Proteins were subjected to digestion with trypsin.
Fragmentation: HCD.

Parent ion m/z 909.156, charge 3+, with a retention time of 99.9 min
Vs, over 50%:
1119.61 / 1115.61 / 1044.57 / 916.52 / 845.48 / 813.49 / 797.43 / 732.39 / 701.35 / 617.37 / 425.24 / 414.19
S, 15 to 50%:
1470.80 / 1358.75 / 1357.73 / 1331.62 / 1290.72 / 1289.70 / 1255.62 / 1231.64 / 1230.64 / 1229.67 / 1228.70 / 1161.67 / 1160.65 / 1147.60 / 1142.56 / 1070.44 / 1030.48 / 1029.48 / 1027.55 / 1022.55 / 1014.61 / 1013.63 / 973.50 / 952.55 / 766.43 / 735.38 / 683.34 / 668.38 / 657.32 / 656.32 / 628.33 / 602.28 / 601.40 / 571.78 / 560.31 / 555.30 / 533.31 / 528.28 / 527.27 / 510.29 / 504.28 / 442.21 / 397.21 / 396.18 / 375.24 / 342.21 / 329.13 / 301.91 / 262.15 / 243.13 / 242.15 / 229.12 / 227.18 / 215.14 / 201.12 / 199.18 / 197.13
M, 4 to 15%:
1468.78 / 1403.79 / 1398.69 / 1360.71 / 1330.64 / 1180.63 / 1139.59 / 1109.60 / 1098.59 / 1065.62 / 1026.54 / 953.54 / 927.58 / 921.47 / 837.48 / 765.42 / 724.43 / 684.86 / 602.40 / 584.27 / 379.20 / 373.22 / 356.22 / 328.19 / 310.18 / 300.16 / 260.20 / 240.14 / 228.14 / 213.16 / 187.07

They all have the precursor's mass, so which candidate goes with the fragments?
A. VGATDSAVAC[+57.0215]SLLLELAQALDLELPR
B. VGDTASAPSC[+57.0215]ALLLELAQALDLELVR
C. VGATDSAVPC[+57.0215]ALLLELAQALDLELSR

Choice C, VGATDSAVPC[+57.0215]ALLLELAQALDLELSR. The number of matched b and y ions is 3 for A, 1 for B and 17 for C.

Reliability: confident, 99%
Explained peaks: {"b3": 228.14, "y2": 262.15, "internal-ALD": 300.16, "internal-PC[+57.0215]A": 329.13, "internal-LDL": 342.21, "internal-LLE": 356.22, "y3": 375.24, "internal-PC[+57.0215]AL": 442.21, "y4": 504.28, "internal-PC[+57.0215]ALL": 555.30, "b7-18": 584.27, "b7": 602.28, "y5": 617.37, "internal-PC[+57.0215]ALLL": 668.38, "b8-18": 683.34, "b8": 701.35, "y6": 732.39, "y7": 845.48, "y8": 916.52, "y9-17": 1027.55, "b11": 1029.48, "b11 iso1": 1030.48, "y9": 1044.57, "y10-17": 1098.59, "y10": 1115.61, "b12": 1142.56, "y11": 1228.70, "y12": 1357.73, "y13": 1470.80}